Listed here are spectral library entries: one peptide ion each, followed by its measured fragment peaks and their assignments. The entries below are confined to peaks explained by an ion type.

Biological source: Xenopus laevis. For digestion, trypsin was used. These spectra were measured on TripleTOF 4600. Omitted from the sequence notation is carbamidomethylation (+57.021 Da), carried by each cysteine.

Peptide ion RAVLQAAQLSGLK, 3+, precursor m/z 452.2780
284.689(30.3) b5++
320.200(19.5) b6++
327.211(19.5) b3
412.305(15.5) a4
440.300(100.0) b4
517.335(42.4) y5
568.357(60.6) b5
627.388(12.1) y6-H2O
628.367(19.5) y6-NH3
639.404(84.8) b6
645.397(57.2) y6
699.408(8.1) y7-NH3
710.435(18.9) b7
716.436(39.0) y7
787.480(73.8) y8
Confidence: very high

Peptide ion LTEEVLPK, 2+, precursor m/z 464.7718
244.165(38.4) y2
326.170(8.0) b3-H2O
455.763(15.5) precursor-H2O++
572.300(8.6) b5
585.365(26.4) y5
685.371(5.2) b6
714.408(89.6) y6
815.461(100.0) y7
928.545(37.2) precursor
Confidence: very high